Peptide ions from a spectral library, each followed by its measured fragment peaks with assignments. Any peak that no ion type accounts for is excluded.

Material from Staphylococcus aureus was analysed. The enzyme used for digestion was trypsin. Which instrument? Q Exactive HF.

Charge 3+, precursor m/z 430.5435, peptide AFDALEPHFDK
102.055(2)[E immonium] 110.072(12)[H immonium]
120.081(100)[F immonium] 129.102(7)[y1-H2O]
130.086(5)[y1-NH3] 147.113(8)[y1]
157.134(20)[int(AL-CO)] 159.077(19)[int(DA-CO)]
185.129(6)[int(AL)] 187.071(13)[int(DA)]
191.118(36)[a2] 207.124(4)[int(PH-CO)]
215.139(6)[int(LE-CO)] 219.113(5)[b2]
235.108(3)[int(FD-CO)] 235.119(25)[int(PH)]
243.134(4)[int(LE)] 257.140(4)[int(HF-CO)]
262.140(4)[y2] 263.103(6)[int(FD)]
285.135(7)[int(HF)] 300.156(3)[int(DAL)]
322.164(2)[y5²⁺] 334.140(3)[b3]
346.151(4)[int(EPH-H2O)] 364.161(2)[int(EPH)]
382.187(4)[int(PHF)] 400.162(4)[int(HFD)]
409.207(13)[y3] 497.214(7)[int(PHFD)]
528.257(2)[y4-H2O] 546.267(9)[y4]
625.309(4)[y5-H2O] 643.320(19)[y5]
754.352(5)[y6-H2O] 885.447(2)[y7]
Estimated confidence: very strong